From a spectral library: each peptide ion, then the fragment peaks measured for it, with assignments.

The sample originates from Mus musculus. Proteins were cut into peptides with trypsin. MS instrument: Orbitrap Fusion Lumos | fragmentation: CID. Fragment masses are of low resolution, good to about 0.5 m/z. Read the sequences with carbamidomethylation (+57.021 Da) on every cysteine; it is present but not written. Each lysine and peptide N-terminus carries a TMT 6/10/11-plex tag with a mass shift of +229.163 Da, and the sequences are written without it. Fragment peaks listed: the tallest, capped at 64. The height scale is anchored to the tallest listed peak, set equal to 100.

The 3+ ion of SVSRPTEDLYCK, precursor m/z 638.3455
230.2 [5]
330.3 [4] (b4^2)
376.3 [7] (y1)
416.3 [3] (b2)
443.2 [3]
463.1 [2]
463.9 [3]
479.9 [4]
484.9 [2]
493.7 [7]
494.3 [4]
502.6 [7]
503.4 [4] (b3)
515.5 [4]
529.4 [2]
534.0 [2]
536.4 [15] (y2)
537.4 [3] (y2 M+1)
542.5 [5]
551.5 [100] (b8^2)
552.6 [2]
599.7 [2]
605.5 [2]
606.4 [25]
607.0 [7]
608.1 [13] (b9^2)
609.7 [3]
610.4 [16]
611.5 [3]
615.6 [2]
617.1 [18]
618.2 [3]
620.4 [6]
621.2 [2]
622.9 [3]
623.9 [14]
628.5 [3]
629.5 [5]
632.4 [3]
642.5 [2] (b4-NH3)
689.4 [3] (b10^2)
699.5 [12] (y3)
700.4 [4] (y3 M+1)
749.6 [3] (y10^2)
755.8 [3]
769.6 [4] (b11^2)
778.5 [10]
799.0 [4] (y11^2)
799.7 [3]
812.5 [36] (y4)
813.5 [10] (y4 M+1)
842.5 [10]
843.1 [5]
869.7 [6]
870.7 [5]
871.7 [2]
878.3 [46]
879.2 [41]
880.1 [37]
927.5 [8] (y5)
928.5 [2] (y5 M+1)
1084.6 [3] (b8-NH3)
1102.6 [2]
1254.7 [3] (y8)
Match probability: 0.99

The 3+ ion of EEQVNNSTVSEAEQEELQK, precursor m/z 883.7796
376.3 [60] (y1)
377.3 [9] (y1 M+1)
487.3 [11]
488.3 [8] (b2)
504.4 [58] (y2)
505.3 [11] (y2 M+1)
548.5 [11]
557.5 [9]
607.0 [37] (b9-H2O^2)
616.5 [14]
617.4 [34] (y3)
618.4 [11] (y3 M+1)
715.4 [28] (b4)
716.3 [13] (b4 M+1)
746.5 [27] (y4)
747.4 [12] (y4 M+1)
759.5 [14] (b12^2)
803.3 [23]
804.2 [10]
829.5 [11] (b5)
857.6 [11] (y5-H2O)
858.5 [8]
862.7 [9]
872.2 [11]
875.5 [12] (y5)
916.4 [12]
917.5 [8]
943.6 [20] (b15-H2O^2 or b6)
944.5 [9]
952.7 [74] (b15^2)
953.6 [9]
1003.6 [15] (y6)
1004.6 [9] (y6 M+1)
1008.3 [12]
1009.1 [10]
1017.2 [42] (b16^2)
1018.1 [12]
1030.6 [10] (b7)
1031.6 [8]
1044.4 [17]
1045.5 [14]
1064.8 [12]
1065.8 [9]
1073.8 [51] (b17^2)
1074.6 [11]
1128.9 [8]
1131.6 [15] (b8)
1132.6 [17] (y7)
1133.7 [9] (y7 M+1)
1137.8 [13] (b18^2 or y18-NH3^2)
1138.6 [8]
1203.7 [9] (y8)
1204.6 [8] (y8 M+1)
1230.6 [100] (b9)
1231.7 [64] (b9 M+1)
1232.7 [14]
1317.7 [10] (b10)
1318.6 [12]
1446.8 [27] (b11)
1447.7 [16] (b11 M+1)
1517.8 [14] (b12)
1518.8 [13]
1646.9 [11] (b13)
1647.9 [13] (b13 M+1)
Match probability: 0.99